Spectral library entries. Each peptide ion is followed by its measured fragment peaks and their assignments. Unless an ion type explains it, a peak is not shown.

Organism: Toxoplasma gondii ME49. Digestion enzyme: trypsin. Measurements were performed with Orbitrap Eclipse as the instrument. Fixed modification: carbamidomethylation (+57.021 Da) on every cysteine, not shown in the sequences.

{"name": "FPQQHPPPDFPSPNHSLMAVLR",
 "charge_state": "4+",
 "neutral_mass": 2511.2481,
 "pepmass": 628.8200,
 "peaks": [[110.07,34,"immonium H"],[120.08,100,"immonium F"],[175.12,16,"y1"],[491.24,34,"internal PQQH"],[569.31,27,"y10^2"],[589.35,27,"y5"],[592.05,21,"y21^4"],[593.31,43,"y16^3"],[610.31,22,"a5"],[612.83,34,"y11^2"],[625.66,30,"y17^3"],[638.30,50,"b5"],[661.36,47,"y12^2"],[702.43,47,"y6"],[734.89,39,"y13^2"],[840.94,47,"y15^2"],[889.46,58,"y16^2"],[926.53,19,"y8"],[937.99,37,"y17^2"],[1137.62,26,"y10"],[1321.70,20,"y12"]]}
Match probability: 99%